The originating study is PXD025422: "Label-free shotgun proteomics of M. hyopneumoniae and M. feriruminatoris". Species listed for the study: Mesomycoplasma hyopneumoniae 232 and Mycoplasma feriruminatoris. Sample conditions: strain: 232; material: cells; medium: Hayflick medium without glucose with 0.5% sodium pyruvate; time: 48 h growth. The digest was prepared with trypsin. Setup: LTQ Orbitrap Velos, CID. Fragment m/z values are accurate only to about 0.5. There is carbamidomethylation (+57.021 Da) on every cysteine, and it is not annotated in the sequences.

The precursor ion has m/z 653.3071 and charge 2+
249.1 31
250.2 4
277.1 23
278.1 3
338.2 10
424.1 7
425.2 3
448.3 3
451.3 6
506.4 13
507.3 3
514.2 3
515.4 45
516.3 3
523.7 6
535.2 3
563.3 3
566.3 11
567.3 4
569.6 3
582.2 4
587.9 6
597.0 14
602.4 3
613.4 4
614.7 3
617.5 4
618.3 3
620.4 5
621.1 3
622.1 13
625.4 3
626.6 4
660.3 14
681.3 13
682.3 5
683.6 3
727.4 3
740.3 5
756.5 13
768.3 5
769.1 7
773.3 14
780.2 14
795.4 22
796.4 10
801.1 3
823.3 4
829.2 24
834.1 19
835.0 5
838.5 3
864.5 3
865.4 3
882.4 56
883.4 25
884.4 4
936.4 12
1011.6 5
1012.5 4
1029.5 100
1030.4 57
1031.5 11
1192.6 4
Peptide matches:
1. LYFSNDDLYR (high)
Modified residues: none
Molecular formula: C60H84N14O19
Calculated monoisotopic mass: 1304.6037 Da
Cleavages seen: 8 of 9
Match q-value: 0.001
From protein: ABC transporter ATP binding protein (mhp023, Q602C7)
Protein positions: 603-612
Observed mass: 1304.600 Da
Peak identities:
  1029.5 y(8)
  1030.4 y(8)+i
  882.4 y(7)
  515.4 y(8)^2
  249.1 a(2)
  883.4 y(7)+i
  277.1 b(2)
  795.4 y(6)
  597.0 y(9)^2
  681.3 y(5)
  506.4 y(8)-18^2
  566.3 y(4)
  796.4 y(6)+i
  338.2 y(2)
  424.1 b(3)
  451.3 y(3)
  740.3 b(6)
  682.3 y(5)+i
  1192.6 y(9)
  567.3 y(4)+i
  864.5 y(7)-18
  625.4 b(5)